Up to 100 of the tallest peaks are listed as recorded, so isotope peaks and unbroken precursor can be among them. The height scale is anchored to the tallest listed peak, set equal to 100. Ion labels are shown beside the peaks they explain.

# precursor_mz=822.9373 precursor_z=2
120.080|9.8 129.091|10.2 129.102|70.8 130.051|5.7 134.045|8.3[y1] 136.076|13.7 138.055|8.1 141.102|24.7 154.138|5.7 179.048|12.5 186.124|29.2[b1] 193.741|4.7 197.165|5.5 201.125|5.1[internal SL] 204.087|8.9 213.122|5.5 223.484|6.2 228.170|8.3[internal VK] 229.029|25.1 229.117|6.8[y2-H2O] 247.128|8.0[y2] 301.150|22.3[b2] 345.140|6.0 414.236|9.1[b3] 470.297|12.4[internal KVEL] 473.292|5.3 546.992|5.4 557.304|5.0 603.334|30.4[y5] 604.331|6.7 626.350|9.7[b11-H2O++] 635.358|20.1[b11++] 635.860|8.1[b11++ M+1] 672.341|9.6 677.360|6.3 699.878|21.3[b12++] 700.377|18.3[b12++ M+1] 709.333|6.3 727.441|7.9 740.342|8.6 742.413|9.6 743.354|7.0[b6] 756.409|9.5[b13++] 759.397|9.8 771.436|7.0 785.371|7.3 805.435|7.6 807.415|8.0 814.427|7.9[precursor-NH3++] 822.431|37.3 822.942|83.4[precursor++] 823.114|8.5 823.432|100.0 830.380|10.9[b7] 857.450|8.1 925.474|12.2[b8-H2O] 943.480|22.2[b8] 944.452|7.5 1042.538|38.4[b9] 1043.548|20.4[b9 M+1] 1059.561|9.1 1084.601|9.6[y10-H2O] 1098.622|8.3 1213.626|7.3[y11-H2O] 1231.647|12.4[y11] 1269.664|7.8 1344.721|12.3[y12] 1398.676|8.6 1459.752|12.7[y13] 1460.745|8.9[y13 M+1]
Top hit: [Carbamidomethyl]-KDIEEASLVKVELD - medium or K[Carbamidomethyl]DIEEASLVKVELD - very low
Protein: Neurofilament medium polypeptide (NEFM, P07197); Protein positions: 208-221

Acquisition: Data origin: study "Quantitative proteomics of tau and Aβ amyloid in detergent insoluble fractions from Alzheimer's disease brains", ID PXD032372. The sample under study is from Homo sapiens. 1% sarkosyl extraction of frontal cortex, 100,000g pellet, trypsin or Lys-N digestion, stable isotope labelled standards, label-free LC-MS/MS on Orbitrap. Recorded for this sample: material: frontal cortex; clinical group: Alzheimer's disease. Protease used: Lys-N. MS/MS on Orbitrap Eclipse, fragmentation by HCD.